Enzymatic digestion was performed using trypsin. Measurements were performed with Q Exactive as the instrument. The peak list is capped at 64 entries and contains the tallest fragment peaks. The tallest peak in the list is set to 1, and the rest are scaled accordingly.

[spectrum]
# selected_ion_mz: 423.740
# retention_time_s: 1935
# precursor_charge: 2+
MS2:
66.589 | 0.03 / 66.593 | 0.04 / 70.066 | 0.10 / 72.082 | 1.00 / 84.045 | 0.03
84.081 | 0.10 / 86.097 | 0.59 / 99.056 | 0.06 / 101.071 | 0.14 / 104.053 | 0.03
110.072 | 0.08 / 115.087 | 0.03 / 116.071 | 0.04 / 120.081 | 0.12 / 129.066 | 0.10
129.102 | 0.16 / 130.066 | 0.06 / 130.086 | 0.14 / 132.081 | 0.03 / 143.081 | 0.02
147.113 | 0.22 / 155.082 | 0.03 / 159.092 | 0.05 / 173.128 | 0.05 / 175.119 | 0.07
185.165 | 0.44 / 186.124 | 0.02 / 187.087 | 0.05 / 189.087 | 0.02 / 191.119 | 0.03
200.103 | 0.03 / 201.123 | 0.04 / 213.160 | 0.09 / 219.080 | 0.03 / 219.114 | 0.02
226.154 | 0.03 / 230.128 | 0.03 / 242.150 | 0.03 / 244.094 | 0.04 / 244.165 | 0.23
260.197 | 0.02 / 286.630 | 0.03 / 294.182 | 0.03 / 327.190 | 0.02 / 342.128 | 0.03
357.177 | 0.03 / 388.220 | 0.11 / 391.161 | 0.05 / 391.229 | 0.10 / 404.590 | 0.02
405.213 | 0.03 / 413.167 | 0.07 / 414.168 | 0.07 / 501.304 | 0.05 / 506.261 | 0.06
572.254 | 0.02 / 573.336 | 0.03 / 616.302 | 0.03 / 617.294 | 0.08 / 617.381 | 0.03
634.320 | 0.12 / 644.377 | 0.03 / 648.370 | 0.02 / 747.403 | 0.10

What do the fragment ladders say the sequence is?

The neutral mass is 845.465 Da for the 2+ precursor at m/z 423.740.

From a start of water plus a proton (19.018), the y ions read from the C-terminal end:
y1 147.113: +128.095 = K
y2 244.165: +97.052 = P
y4 506.261: +262.096 = a gap that fits D + F, or M + M (order open)
y5 634.320: +128.059 = Q
y6 747.403: +113.083 = L/I
MH+ - last y ion: 99.07 = V

Together the steps give VLQ[262.096]PK, with each open stretch written as its mass. Any L could be I.

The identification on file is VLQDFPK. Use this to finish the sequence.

DF accounts for the 262.096 gap (calc. 262.095).
Whole peptide: calculated 845.465 Da, measured 845.465.

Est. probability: 99%
What each peak is: 70.066 is immonium P, 72.082 is immonium V, 84.045 is immonium Q-NH3, 84.081 is immonium K-NH3, 86.097 is immonium L/I, 101.071 is immonium Q, 120.081 is immonium F, 129.102 is y(1)-H2O, 130.086 is y(1)-NH3, 147.113 is y(1), 185.165 is a(2), 213.160 is b(2), 226.154 is y(2)-H2O, 242.150 is int(LQ), 244.094 is int(QD), 244.165 is y(2), 357.177 is int(LQD), 391.161 is int(QDF), 506.261 is y(4), 616.302 is y(5)-H2O, 617.294 is y(5)-NH3, 634.320 is y(5), 747.403 is y(6)